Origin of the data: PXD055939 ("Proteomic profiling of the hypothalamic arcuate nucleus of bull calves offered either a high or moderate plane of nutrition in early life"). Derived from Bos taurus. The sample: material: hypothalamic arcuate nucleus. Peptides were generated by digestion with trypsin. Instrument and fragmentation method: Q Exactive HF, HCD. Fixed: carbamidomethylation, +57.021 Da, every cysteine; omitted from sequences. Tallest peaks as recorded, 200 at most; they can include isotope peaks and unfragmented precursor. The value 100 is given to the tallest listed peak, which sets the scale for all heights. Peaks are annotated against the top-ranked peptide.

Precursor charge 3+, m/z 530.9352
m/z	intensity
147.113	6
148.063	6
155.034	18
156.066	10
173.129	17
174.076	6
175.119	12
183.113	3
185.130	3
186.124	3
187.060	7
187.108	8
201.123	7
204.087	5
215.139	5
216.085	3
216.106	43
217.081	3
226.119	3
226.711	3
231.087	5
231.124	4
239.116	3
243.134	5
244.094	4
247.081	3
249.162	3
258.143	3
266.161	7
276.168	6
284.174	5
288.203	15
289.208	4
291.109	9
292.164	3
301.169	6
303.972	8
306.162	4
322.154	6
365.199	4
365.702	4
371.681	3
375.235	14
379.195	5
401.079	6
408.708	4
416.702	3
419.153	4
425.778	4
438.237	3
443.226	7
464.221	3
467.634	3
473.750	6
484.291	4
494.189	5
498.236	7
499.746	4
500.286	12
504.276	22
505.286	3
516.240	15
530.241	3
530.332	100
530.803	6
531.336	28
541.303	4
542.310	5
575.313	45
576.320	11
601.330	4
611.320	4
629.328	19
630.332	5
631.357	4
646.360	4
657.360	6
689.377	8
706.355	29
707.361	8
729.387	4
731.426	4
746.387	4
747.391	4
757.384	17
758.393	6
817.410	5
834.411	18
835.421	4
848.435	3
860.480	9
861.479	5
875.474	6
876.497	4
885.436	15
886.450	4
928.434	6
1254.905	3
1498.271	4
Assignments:
175.12 → y1
276.17 → y2
375.24 → y3
504.28 → y4
575.31 → y5
706.36 → y6
834.41 → y7
516.24 → b4
629.33 → b5
757.38 → b6
379.20 → b6^2+
885.44 → b7
443.23 → b7^2+
408.71 → y7-H2O^2+
498.24 → b4-H2O
611.32 → b5-H2O
306.16 → b5-H2O^2+
499.75 → b8-H2O^2+
601.33 → a5
729.39 → a6
500.29 → internal-RETL
576.32 → y5 iso1
630.33 → b5 iso1
707.36 → y6 iso1
758.39 → b6 iso1
835.42 → y7 iso1
Call: ERETLQQMAEVTR 0.99
Mods: none
Theoretical neutral mass: 1589.7832 Da
Mass error: +0.4 ppm
Explained intensity: 36%
Backbone bonds with an ion: 9 of 12
Organism: Bos taurus
Measured neutral mass: 1589.784 Da